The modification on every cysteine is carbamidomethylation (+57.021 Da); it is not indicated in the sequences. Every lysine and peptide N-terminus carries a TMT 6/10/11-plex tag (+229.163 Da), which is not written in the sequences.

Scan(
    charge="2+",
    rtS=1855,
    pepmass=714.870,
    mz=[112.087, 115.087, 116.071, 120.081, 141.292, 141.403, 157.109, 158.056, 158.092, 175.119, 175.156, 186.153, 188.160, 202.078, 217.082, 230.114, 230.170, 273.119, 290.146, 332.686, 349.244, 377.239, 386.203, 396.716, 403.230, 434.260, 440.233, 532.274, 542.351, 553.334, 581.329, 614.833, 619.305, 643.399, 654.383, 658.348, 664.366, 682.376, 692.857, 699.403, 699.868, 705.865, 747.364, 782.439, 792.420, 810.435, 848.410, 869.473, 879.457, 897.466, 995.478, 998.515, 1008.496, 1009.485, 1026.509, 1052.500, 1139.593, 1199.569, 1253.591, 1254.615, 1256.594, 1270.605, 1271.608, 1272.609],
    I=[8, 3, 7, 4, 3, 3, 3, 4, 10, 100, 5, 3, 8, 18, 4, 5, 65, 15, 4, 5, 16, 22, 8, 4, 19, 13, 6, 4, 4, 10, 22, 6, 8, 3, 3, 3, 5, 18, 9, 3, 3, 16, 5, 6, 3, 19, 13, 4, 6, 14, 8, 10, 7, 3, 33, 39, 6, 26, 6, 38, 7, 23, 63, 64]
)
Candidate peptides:
  FGFTQSELDR (prob. 99%)
Calculated monoisotopic mass: 1427.7248 Da; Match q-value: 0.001; Source protein: Insulinase family protein (EU348_05570, A0A411DK19); Protein positions: 371-380; Precursor neutral mass: 1427.725 Da; Order not shown by the fragments: none
Assigned peaks:
175.119,y(1)
290.146,y(2)
403.230,y(3)
532.274,y(4)
619.305,y(5)
747.364,y(6)
848.410,y(7)
995.478,y(8)
1052.500,y(9)
377.239,b(1)
434.260,b(2)
581.329,b(3)
682.376,b(4)
810.435,b(5)
897.466,b(6)
1026.509,b(7)
1139.593,b(8)
1254.615,b(9)
157.109,y(1)-H2O
158.092,y(1)-NH3
273.119,y(2)-NH3
386.203,y(3)-NH3
664.366,b(4)-H2O
792.420,b(5)-H2O
879.457,b(6)-H2O
1008.496,b(7)-H2O
1009.485,b(7)-NH3
349.244,a(1)
553.334,a(3)
654.383,a(4)
782.439,a(5)
869.473,a(6)
998.515,a(7)
705.865,parent-H2O^2+
217.082,int SE
230.114,int TQ
112.087,R-NH3 immonium
120.081,F immonium
230.170,whole tag

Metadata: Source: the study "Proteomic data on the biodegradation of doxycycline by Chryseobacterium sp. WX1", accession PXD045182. The sample was sourced from Chryseobacterium sp. P567. Sample details: strain: WX1; material: cells; time: 24 h; medium: doxycycline degradation medium. The protease here was trypsin. These are HCD spectra acquired on Orbitrap Exploris 480.